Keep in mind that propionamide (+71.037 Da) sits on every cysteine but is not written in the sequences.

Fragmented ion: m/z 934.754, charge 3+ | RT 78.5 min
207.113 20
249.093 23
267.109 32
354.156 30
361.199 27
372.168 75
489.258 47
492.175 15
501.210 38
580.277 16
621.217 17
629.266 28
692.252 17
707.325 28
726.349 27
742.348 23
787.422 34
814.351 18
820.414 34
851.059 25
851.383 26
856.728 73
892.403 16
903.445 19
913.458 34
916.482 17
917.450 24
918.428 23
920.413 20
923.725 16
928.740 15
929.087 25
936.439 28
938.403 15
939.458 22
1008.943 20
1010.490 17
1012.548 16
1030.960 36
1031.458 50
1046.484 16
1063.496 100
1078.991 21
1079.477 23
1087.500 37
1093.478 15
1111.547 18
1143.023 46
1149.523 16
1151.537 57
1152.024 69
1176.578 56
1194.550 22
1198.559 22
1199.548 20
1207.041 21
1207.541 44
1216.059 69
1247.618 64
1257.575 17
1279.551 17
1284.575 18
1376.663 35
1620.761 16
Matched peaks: a(2) at 207.113 | b(3)-H2O at 354.156 | b(3) at 372.168 | b(4) at 501.210 | b(5) at 629.266 | b(6) at 742.348 | y(7) at 787.422 | b(15)++ at 851.383 | y(22)+++ at 856.728 | prec-H2O+++ at 928.740 | prec-NH3+++ at 929.087 | y(18)++ at 1030.960 | y(18)++ isotope at 1031.458 | y(19)-NH3++ at 1078.991 | y(19)++ at 1087.500 | y(20)-NH3++ at 1143.023 | y(20)++ at 1151.537 | y(21)-H2O++ at 1207.041 | y(21)-NH3++ at 1207.541 | y(21)++ at 1216.059 | y(22)++ at 1284.575
Sequence: AYHEQLSVAEITNACFEPANQMVK + a calcium ion in place of two protons (+37.947 Da) (site open) [low]
Precursor neutral mass: 2801.240 Da

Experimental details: The sample was obtained from Homo sapiens. Sample details: material: anti-Flag immunoprecipitate from whole-cell lysate; extract: Flag affinity pull-down, SDS-PAGE gel bands. Cleavage enzyme: trypsin. The spectra come from Q Exactive HF, and fragmentation was by HCD.